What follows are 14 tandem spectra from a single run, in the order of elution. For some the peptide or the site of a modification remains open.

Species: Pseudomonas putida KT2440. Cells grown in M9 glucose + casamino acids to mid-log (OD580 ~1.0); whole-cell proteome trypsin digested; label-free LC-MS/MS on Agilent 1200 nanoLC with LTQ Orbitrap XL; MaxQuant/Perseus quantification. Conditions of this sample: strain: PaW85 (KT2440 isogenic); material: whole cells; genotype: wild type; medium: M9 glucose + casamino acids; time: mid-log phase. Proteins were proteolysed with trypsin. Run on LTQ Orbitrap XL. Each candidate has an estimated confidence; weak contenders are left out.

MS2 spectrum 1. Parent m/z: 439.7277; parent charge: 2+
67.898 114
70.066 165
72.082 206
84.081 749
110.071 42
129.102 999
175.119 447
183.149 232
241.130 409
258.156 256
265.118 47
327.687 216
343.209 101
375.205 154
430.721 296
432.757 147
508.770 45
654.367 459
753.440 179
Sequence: none found

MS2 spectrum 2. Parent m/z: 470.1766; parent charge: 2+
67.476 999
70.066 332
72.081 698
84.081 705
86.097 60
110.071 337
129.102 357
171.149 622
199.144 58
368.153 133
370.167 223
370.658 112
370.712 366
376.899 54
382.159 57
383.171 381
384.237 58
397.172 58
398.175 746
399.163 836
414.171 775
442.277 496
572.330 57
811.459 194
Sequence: unknown

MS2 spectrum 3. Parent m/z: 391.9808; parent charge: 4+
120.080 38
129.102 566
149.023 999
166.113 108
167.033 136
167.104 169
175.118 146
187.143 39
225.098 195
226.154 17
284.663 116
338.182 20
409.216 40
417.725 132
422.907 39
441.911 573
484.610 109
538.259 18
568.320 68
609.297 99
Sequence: unknown

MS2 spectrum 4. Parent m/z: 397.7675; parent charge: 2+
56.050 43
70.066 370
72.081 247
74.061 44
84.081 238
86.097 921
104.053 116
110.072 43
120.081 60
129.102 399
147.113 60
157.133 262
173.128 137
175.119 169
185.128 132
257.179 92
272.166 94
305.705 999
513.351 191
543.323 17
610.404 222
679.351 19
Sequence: IAPPIKR [50%]
Matched peaks:
305.71,y5^2
86.10,immonium L/I
70.07,immonium P
157.13,a2
84.08,immonium K-NH3
610.40,y5
513.35,y4
175.12,y1
185.13,b2
257.18,y4^2

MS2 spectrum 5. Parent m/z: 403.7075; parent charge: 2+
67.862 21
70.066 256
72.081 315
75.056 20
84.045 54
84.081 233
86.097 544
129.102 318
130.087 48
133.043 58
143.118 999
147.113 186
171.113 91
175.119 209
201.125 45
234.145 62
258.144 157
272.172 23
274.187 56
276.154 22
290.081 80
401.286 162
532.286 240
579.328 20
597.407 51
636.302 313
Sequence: no reliable match

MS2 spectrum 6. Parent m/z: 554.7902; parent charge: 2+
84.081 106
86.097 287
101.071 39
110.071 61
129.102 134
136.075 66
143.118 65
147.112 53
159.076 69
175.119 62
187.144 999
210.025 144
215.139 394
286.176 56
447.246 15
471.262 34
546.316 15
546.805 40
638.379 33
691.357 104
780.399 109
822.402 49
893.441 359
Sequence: unknown

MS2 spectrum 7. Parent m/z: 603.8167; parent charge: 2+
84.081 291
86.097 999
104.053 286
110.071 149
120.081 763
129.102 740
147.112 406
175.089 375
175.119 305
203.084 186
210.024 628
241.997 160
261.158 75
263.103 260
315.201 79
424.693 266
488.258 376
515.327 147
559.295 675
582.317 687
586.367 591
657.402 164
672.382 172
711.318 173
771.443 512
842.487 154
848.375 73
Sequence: unknown

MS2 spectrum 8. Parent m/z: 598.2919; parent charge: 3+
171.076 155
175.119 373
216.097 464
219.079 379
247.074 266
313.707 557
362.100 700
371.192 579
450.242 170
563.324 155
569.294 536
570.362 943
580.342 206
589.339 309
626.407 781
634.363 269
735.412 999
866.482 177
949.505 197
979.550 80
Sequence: unidentified

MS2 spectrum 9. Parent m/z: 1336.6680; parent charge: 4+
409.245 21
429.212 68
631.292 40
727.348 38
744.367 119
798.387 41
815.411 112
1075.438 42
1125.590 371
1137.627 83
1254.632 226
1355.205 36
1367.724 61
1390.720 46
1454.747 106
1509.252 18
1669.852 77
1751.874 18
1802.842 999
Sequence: no reliable match

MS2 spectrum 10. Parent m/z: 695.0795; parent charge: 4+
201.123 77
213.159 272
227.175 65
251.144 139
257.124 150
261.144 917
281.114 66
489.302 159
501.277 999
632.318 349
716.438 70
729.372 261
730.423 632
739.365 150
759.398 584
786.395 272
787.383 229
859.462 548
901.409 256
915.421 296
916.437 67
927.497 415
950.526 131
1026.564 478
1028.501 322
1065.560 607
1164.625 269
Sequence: none found

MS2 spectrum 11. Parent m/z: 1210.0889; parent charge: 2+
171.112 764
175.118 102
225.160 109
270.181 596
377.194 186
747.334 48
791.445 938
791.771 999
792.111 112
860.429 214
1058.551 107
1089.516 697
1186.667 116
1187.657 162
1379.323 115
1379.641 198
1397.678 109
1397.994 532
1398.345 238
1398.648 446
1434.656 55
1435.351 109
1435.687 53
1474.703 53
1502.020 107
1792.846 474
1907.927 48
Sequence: unassigned

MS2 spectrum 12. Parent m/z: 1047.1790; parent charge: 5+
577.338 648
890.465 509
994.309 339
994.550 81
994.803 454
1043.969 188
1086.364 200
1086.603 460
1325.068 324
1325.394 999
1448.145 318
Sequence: no peptide assigned

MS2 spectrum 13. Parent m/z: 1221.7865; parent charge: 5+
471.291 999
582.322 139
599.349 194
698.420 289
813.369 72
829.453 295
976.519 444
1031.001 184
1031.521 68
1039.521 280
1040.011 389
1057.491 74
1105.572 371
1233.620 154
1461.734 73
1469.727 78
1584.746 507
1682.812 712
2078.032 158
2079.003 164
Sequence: unknown

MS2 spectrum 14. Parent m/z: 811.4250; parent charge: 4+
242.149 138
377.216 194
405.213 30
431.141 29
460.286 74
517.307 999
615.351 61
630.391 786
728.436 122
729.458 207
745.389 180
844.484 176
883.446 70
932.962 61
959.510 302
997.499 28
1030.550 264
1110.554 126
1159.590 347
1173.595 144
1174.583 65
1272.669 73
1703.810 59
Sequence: unidentified